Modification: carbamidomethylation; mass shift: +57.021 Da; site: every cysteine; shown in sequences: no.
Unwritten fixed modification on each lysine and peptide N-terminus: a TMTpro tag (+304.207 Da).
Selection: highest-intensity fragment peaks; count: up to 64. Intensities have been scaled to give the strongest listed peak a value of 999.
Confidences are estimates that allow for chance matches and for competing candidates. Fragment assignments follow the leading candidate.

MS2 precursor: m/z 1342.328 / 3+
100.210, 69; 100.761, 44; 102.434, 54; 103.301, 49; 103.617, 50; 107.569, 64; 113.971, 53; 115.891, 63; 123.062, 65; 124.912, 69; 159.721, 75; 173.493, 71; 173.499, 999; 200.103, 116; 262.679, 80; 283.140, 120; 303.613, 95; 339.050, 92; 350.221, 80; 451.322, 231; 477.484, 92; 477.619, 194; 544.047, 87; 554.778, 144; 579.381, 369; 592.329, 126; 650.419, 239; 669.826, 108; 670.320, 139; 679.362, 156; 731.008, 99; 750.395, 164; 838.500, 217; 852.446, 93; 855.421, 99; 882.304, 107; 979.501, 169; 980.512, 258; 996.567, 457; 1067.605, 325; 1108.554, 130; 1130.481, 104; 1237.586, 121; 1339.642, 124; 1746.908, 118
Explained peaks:
451.322,y1
579.381,y2
650.419,y3
838.500,y5
996.567,y7
1067.605,y8
592.329,b3
679.362,b4
750.395,b5
979.501,b7
1108.554,b8
1237.586,b9
Candidate peptides:
* GETSATQEETSTAQAGTSTAQAGTSTAQAGTSTAQK (90%)
Mods: only the fixed ones | Theoretical neutral mass: 4023.9602 Da | Bonds covered: 12 of 35 | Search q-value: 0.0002 | From protein: Interferon-activable protein 211 (Ifi211, P0DOV1) | Position in protein: 120-155 | Organism: Mus musculus | Order taken from the database: G1-T3, T6-Q7, T10-Q28, G30-T31, S32-T33

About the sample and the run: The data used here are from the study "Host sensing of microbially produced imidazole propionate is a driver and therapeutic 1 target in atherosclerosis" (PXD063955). Sample organism: Mus musculus. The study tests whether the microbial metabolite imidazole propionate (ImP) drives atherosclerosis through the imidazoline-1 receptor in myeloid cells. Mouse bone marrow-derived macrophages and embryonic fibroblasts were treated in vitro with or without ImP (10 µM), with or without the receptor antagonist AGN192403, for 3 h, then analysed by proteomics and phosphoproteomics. Protein cleavage by trypsin. Mass spectrometer Orbitrap Fusion, fragmentation HCD.